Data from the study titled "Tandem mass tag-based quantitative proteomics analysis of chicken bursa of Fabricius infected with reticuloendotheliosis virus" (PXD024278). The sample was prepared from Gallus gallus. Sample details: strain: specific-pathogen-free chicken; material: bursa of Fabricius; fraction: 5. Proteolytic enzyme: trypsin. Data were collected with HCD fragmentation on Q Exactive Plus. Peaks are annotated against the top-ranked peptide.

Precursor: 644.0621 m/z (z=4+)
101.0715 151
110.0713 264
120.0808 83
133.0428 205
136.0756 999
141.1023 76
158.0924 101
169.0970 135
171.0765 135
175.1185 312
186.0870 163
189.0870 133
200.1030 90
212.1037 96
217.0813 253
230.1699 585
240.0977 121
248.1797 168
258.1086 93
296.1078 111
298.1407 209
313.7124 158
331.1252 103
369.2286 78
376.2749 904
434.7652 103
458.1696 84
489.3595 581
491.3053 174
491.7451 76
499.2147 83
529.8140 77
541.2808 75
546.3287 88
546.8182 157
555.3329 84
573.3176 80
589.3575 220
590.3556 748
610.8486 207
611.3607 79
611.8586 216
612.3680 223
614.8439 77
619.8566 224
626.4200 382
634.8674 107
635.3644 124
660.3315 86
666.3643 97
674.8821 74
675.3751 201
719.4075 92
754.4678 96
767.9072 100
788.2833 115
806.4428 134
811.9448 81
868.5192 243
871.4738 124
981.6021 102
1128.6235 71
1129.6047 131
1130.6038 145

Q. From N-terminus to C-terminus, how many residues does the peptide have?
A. Peptide length = 20 residues.

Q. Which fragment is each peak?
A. 101.0715: imm. Q, 110.0713: imm. H, 133.0428: imm. C(cam), 136.0756: imm. Y, 141.1023: int(PA-CO), 158.0924: int(AN-CO), 169.0970: int(PA), 186.0870: int(AN), 189.0870: a2, 200.1030: int(AQ), 212.1037: int(NP), 217.0813: b2, 230.1699: tag ion, 240.0977: int(QE-H2O), 258.1086: int(QE), 298.1407: int(PAE), 313.7124: y3^2+, 331.1252: b3, 369.2286: y4-NH3^2+, 376.2749: y1, 434.7652: y5^2+, 458.1696: int(PAEC(+57.02)), 489.3595: y2, 491.3053: y6^2+, 499.2147: b5, 546.8182: y7-NH3^2+, 555.3329: y7^2+, 610.8486: y8-H2O^2+, 619.8566: y8^2+, 626.4200: y3, 674.8821: y9-H2O^2+, 675.3751: y9-NH3^2+, 719.4075: y10^2+, 754.4678: y4, 767.9072: y11-NH3^2+, 788.2833: b7, 811.9448: y12^2+, 868.5192: y5, 981.6021: y6

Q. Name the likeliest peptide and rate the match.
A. TDNPAEC(+57.02)YANAQEQLNQHIK(+229.16) - confident, 99%

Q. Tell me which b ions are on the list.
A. b2, b3, b5 and b7.